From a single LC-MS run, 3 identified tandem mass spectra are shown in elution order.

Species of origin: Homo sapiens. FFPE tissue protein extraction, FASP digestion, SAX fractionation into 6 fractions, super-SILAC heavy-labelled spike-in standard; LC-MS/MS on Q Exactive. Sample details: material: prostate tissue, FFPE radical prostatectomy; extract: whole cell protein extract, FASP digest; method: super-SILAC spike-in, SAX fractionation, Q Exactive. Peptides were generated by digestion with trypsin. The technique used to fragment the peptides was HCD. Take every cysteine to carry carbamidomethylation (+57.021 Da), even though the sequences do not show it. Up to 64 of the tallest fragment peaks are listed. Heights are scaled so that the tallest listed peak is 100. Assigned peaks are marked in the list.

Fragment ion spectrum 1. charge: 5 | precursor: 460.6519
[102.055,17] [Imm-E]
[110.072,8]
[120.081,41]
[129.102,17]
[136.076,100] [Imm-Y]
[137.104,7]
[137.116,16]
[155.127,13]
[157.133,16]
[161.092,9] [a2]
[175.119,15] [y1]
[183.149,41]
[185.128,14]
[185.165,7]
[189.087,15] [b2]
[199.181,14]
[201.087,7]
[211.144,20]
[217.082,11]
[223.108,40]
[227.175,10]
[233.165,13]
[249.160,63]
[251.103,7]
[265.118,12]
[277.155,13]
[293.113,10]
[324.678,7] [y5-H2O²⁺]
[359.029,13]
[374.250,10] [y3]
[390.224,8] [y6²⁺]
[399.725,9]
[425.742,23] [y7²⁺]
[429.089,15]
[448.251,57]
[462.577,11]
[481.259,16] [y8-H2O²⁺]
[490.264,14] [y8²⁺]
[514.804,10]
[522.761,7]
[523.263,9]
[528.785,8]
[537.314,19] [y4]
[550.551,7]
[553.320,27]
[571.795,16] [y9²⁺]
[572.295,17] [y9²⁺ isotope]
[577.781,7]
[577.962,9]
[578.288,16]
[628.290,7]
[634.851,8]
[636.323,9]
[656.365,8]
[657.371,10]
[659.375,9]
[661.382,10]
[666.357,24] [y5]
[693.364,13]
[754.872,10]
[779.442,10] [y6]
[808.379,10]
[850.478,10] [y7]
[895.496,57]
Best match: TSEEEKKLLVYEALEYAKR
Confidence: secure, 99%
Alternatives: -
Molecular formula: C103H167N25O34
Share of listed intensity explained: 31%
Precursor neutral mass: 2298.223 Da
Residues the ladder does not order: T1-S2, E3-V10, A17-K18

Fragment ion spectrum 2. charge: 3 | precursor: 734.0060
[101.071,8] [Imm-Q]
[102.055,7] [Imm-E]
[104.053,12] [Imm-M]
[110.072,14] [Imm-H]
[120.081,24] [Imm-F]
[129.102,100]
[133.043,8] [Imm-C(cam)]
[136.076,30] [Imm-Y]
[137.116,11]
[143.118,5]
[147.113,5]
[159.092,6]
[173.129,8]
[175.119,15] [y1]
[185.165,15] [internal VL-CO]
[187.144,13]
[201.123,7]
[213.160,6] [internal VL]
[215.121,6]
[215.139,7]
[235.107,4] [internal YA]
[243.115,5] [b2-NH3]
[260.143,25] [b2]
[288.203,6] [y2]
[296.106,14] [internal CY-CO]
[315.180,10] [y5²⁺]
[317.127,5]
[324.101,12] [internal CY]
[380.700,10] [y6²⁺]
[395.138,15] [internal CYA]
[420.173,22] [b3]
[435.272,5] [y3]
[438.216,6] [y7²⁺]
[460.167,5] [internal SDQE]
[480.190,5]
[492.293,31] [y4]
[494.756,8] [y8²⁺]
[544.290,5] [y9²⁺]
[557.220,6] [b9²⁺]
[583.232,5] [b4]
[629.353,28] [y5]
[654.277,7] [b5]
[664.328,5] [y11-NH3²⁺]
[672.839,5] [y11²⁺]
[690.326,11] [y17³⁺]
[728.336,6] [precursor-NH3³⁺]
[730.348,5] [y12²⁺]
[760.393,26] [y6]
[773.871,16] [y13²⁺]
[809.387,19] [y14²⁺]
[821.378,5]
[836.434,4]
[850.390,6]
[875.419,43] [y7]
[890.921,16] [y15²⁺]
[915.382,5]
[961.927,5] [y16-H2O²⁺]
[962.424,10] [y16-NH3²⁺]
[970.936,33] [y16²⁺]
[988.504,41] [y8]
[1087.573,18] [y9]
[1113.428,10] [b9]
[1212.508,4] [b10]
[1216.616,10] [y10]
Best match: MKCYASDQEVLDMHGFLR
Confidence: secure, 99%
Alternatives: -
Molecular formula: C94H146N26O29S3
Share of listed intensity explained: 77%
Precursor neutral mass: 2198.996 Da
Residues the ladder does not order: none

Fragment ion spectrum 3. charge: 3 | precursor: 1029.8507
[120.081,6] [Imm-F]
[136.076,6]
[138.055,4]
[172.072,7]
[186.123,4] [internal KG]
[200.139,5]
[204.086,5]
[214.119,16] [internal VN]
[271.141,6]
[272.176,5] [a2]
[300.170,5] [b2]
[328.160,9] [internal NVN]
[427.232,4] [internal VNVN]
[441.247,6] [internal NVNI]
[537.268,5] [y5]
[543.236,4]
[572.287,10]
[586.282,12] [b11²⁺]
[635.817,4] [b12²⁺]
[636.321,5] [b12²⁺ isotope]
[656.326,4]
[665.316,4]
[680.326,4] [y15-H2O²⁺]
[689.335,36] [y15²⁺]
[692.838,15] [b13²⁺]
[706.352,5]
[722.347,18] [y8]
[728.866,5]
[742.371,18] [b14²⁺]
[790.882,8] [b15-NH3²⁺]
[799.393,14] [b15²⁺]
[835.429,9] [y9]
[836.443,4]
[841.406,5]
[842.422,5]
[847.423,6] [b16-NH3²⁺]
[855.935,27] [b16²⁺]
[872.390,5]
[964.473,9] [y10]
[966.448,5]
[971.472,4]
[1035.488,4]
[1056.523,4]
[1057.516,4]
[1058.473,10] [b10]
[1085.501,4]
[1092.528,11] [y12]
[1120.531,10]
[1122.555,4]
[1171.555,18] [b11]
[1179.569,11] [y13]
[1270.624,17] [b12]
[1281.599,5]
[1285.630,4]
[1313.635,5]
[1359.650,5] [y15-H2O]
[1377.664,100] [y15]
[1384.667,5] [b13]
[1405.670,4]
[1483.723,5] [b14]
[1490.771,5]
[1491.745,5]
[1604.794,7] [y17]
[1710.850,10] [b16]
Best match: WLGPKGSDCGIVNVNIPTSGAEIGGAFGGEK
Confidence: secure, 99%
Alternatives: -
Molecular formula: C135H211N37O44S
Share of listed intensity explained: 75%
Precursor neutral mass: 3086.530 Da
Residues the ladder does not order: W1-L2, G3-G10, P17-T18, G20-A21, G24-A26, F27-K31